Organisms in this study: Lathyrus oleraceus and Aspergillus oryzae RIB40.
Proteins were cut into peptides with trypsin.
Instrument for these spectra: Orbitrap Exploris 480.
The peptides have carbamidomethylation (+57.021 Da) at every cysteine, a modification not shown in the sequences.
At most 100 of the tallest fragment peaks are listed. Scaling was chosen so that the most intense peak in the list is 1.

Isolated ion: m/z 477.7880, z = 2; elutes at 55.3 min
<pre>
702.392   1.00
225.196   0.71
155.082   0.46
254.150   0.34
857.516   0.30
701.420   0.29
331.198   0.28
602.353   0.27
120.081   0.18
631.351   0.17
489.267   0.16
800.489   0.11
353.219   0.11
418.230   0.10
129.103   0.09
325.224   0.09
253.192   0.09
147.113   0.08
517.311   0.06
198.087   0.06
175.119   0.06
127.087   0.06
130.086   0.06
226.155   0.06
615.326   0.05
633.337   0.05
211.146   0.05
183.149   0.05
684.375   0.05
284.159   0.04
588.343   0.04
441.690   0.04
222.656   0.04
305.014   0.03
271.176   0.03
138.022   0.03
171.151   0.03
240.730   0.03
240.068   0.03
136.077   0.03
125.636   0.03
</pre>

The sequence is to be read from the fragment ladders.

The precursor is at m/z 477.7880, its charge is 2+, and its neutral mass is 953.561 Da.

Stepping through the y ions from the C-terminus, beginning from water plus a proton (19.018):
y1 147.113: +128.095 = K
y3 331.198: +184.085 = a gap that may be P + S (this step gives no order)
y4 418.230: +87.032 = S
y5 489.267: +71.037 = A
y6 602.353: +113.086 = L/I
y7 701.420: +99.067 = V
y8 800.489: +99.069 = V
y9 857.516: +57.027 = G
MH+ minus the last y ion: 97.05 = P

With a proton (1.007) as the starting point, the b ladder from the N-terminus reads:
b2 155.082: +154.075 = a gap that may be G + P (this step gives no order)
b3 254.150: +99.068 = V
b4 353.219: +99.069 = V

Partial sequence: PGVVLAS<184.085>K. Any L could be I.

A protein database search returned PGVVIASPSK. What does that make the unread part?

PS weighs 184.085, for the gap of 184.085.
Whole peptide: calculated 953.555 Da, measured 953.561.

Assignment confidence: 90%
Assignments: y1 at 147.113; y3 at 331.198; y4 at 418.230; y5 at 489.267; y6 at 602.353; y7 at 701.420; y8 at 800.489; y9 at 857.516; b2 at 155.082; b3 at 254.150; b4 at 353.219; y1-H2O at 129.103; y1-NH3 at 130.086; a2 at 127.087; a3 at 226.155; a4 at 325.224